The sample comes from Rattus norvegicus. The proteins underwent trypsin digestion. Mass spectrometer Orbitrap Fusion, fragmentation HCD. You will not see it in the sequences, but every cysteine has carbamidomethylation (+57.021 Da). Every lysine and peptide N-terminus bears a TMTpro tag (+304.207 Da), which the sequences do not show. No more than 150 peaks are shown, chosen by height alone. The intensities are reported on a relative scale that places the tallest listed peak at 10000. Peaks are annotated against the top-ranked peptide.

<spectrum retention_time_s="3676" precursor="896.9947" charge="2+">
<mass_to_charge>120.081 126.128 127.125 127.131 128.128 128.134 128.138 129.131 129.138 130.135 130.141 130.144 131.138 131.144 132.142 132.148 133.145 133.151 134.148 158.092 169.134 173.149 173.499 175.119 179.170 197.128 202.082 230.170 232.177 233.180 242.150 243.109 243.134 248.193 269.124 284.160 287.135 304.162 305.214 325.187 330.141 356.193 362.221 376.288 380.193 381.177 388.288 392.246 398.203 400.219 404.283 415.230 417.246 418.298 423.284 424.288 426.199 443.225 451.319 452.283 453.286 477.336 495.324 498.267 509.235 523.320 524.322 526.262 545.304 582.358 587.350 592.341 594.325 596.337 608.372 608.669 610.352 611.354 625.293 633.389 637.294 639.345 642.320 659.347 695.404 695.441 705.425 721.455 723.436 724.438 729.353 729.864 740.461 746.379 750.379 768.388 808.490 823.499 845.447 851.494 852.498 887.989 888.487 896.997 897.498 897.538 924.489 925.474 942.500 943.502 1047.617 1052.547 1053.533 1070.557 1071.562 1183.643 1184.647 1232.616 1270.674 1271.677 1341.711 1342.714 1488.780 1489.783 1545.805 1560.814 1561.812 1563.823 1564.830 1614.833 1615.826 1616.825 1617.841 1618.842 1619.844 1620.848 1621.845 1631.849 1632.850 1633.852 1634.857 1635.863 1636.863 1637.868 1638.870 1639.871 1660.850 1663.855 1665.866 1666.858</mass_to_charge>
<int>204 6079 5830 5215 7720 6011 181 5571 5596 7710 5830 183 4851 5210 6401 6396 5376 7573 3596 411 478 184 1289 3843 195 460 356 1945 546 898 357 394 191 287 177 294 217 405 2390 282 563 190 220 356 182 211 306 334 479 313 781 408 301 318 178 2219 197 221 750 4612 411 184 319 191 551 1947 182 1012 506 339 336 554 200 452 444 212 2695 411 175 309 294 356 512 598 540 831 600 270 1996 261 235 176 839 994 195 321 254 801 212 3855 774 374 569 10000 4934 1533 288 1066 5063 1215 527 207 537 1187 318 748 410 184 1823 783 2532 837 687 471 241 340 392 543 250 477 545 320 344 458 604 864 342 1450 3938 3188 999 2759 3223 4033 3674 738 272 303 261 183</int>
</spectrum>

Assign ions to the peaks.
F immonium 120.081, reporter ion 126.128, reporter ion 127.125, reporter ion 127.131, reporter ion 128.128, reporter ion 128.134, reporter ion 128.138, reporter ion 129.131, reporter ion 129.138, reporter ion 130.135, reporter ion 130.141, reporter ion 130.144, reporter ion 131.138, reporter ion 131.144, reporter ion 132.142, reporter ion 132.148, reporter ion 133.145, reporter ion 133.151, reporter ion 134.148, y1-NH3 158.092, internal PV-CO 169.134, y1 175.119, internal PV 197.128, internal SN 202.082, internal LQ 242.150, internal NQ 243.109, internal IE 243.134, internal PVS 284.160, y2-NH3 287.135, y2 304.162, tag ion 305.214, internal QPV 325.187, internal SNQ 330.141, internal NQI 356.193, internal PVSN 398.203, y3-NH3 400.219, y3 417.246, a1 424.288, internal SNQI 443.225, b1 452.283, b1 M+1 453.286, a2 495.324, b2 523.320, b2 M+1 524.322, internal PVSNQ 526.262, y4 545.304, a3 582.358, b3-H2O 592.341, b3 610.352, b3 M+1 611.354, internal PVSNQI 639.345, y5-NH3 642.320, y5 659.347, a4 695.441, b4-H2O 705.425, b4 723.436, b4 M+1 724.438, y6-NH3 729.353, y6 746.379, a5 823.499, y7 845.447, b5 851.494, b5 M+1 852.498, parent-H2O++ 887.989, parent-NH3++ 888.487, parent++ 896.997, parent++ M+1 897.498, y8-H2O 924.489, y8-NH3 925.474, y8 942.500, y8 M+1 943.502, b7 1047.617, y9-H2O 1052.547, y9-NH3 1053.533, y9 1070.557, y9 M+1 1071.562, y10 1183.643, y10 M+1 1184.647, y11 1270.674, y11 M+1 1271.677, y12 1341.711, y12 M+1 1342.714

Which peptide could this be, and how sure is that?
FASLQPVSNQIER 0.99